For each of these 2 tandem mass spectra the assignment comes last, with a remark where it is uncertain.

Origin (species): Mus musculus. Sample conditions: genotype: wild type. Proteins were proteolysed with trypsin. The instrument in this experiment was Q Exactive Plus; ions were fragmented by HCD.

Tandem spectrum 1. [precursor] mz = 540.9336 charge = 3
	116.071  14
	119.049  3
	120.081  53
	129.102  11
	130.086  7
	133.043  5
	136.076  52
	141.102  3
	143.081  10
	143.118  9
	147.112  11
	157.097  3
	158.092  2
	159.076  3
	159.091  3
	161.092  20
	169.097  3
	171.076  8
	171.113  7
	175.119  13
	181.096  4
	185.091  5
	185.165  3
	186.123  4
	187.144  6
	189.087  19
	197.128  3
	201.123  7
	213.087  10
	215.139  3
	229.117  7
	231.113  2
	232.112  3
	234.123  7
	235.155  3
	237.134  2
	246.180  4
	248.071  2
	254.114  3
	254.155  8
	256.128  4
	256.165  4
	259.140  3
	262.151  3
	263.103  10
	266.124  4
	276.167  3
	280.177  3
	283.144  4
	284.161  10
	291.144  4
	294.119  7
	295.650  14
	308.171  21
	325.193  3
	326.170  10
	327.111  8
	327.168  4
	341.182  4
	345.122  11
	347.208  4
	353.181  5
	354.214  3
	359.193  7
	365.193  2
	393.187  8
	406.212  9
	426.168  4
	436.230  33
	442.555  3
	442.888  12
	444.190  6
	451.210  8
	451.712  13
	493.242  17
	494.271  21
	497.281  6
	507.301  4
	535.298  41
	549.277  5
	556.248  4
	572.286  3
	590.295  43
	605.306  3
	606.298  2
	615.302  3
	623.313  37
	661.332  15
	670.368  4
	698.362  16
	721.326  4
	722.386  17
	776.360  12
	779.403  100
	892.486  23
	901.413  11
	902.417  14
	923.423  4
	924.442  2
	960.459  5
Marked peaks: y1 +K (147.112), y2 +V (246.180), y3 +C(cam) (406.212), y4 +S (493.242), y5 +P (590.295), y5^2+ (295.650), y6 +A (661.332), y7 +D (776.360), y8 +F (923.423), b1 +(cam)-L (171.113), b2 +H (308.171), b3 +Q (436.230), b4 +V (535.298), b5 +Y (698.362), b7 +FD (960.459), y1-H2O (129.102), y1-NH3 (130.086), y5-H2O (572.286), a1 (143.118), a2 (280.177), a4 (507.301), a5 (670.368), int(APS) (256.128), int(PSC(cam)-H2O) (327.111), int(PSC(cam)) (345.122), int(HQV) (365.193), int(YFD) (426.168), int(PSC(cam)V) (444.190), imm F (120.081), imm C(cam) (133.043), imm Y (136.076)
Suggested sequence: (cam)-LHQVYFDAPSC(cam)VK
ID confidence: 75%
Other contenders: LH(cam)QVYFDAPSC(cam)VK - 15%
Too few site-determining ions to place the modification firmly.
Organism: Mus musculus

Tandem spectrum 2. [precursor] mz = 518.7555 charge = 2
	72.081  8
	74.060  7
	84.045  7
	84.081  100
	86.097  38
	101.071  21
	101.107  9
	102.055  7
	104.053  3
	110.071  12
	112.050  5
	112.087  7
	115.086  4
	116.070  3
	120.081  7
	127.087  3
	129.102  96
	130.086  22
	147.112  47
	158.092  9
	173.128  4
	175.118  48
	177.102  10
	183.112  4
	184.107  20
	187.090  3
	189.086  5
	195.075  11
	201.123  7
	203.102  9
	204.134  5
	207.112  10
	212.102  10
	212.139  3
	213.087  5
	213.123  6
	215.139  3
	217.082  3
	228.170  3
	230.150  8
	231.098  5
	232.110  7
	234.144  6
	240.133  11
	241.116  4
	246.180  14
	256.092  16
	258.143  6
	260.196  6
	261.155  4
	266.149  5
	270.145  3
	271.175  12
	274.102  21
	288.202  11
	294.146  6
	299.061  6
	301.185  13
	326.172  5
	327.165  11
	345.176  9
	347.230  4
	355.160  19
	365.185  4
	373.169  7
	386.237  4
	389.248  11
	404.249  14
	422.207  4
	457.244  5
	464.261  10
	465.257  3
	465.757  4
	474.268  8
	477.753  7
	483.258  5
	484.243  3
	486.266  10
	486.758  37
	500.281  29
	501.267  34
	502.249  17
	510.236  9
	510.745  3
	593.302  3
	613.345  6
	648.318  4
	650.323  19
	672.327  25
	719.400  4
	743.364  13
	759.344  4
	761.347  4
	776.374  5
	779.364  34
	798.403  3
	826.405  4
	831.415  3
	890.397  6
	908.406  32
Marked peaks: y1 +K (147.112), y2 +M(ox) (294.146), y5 +INE (650.323), y6 +E (779.364), y7 +E (908.406), b2 +KE (258.143), b4 +EI (500.281), b6 +NE (743.364), b7 +M(ox) (890.397), y1-H2O (129.102), y1-NH3 (130.086), y6-H2O (761.347), b2-H2O (240.133), b2-NH3 (241.116), a1 (101.107), a2 (230.150), parent-CH4SO^2+ (486.758), parent-NH3^2+ (510.236), imm E-H2O (84.045), imm K-NH3 (84.081), imm L/I (86.097), imm E (102.055), imm M (104.053)
Suggested sequence: KEEINEM(ox)K
ID confidence: 50%
Other contenders: KEEGDLSMK - 50%
The fragments do not clearly separate these candidates.